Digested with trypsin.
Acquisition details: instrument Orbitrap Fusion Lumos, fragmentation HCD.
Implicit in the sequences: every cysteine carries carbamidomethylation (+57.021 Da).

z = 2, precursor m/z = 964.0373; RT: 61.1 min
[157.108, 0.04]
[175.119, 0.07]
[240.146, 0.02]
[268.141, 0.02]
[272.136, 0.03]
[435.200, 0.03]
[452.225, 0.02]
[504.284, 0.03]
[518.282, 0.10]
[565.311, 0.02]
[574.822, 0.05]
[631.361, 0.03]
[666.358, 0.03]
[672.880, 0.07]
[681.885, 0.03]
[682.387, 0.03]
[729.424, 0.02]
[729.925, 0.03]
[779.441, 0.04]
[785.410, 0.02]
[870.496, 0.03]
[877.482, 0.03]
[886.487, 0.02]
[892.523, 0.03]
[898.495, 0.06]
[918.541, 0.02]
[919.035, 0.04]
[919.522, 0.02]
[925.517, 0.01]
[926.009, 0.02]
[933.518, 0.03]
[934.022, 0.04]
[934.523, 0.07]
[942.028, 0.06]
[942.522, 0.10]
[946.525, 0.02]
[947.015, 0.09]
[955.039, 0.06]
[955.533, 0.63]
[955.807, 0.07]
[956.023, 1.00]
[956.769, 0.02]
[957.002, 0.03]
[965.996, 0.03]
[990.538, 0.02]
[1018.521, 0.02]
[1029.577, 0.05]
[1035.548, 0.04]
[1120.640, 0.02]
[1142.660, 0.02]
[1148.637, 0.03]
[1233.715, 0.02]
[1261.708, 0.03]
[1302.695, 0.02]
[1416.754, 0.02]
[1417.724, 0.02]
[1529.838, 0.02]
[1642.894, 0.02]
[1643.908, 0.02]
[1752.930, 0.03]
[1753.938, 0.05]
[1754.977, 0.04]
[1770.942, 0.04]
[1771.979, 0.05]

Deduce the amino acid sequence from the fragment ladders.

For precursor m/z 964.0373 and charge 2+: neutral mass 1926.060 Da.

From a start of water plus a proton (19.018), the y ions read from the C-terminal end:
y1 175.119: +156.101 = R
y3 452.225: +277.106 = a gap, perhaps N + Y
y4 565.311: +113.086 = L/I
y5 666.358: +101.047 = T
y6 779.441: +113.083 = L/I
y7 892.523: +113.082 = L/I
y8 1029.577: +137.054 = H
y9 1142.660: +113.083 = L/I
y10 1302.695: +160.035 = C(+57.02)
y11 1416.754: +114.059 = N
y12 1529.838: +113.084 = L/I
Final y -> MH+: 397.23 = an open gap

The b-ion series, read from the N-terminus, with a start of 1.007 (one proton):
b? 785.410: +784.403 = an open gap
b? 898.495: +113.085 = L/I
b? 1035.548: +137.053 = H
b? 1148.637: +113.089 = L/I
b? 1261.708: +113.071 = L/I
b? 1752.930: +491.222 = an open gap
The gap from the last b ion to the whole peptide (MH+, less water) is 156.13, which corresponds to R

From these steps alone: [397.23]LNCLHLLTL[277.106]R. L is written for L/I.

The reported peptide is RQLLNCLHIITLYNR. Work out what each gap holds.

The gap of 397.23 is RQL, calculated 397.244.
The gap of 277.106 is YN, calculated 277.106.
Total: 1926.062 Da calculated, 1926.060 Da from the precursor.

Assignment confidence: very strong
What each peak is:
y1-H2O	157.108
y1	175.119
b2-NH3	268.141
y2-NH3	272.136
y3-NH3	435.200
y3	452.225
b8++	518.282
y4	565.311
b9++	574.822
b10++	631.361
y5	666.358
b11-H2O++	672.880
b11++	681.885
b11++ iso1	682.387
b12-H2O++	729.424
b12-NH3++	729.925
y6	779.441
b6	785.410
a7	870.496
y14-NH3++	877.482
y7	892.523
b7	898.495
prec-H2O++	955.039
prec-NH3++	955.533
b8-NH3	1018.521
y8	1029.577
b8	1035.548
a9	1120.640
y9	1142.660
b9	1148.637
a10	1233.715
b10	1261.708
y10	1302.695
y11	1416.754
y12	1529.838
y13	1642.894
y13 iso1	1643.908
b14	1752.930
y14-NH3	1753.938
y14	1770.942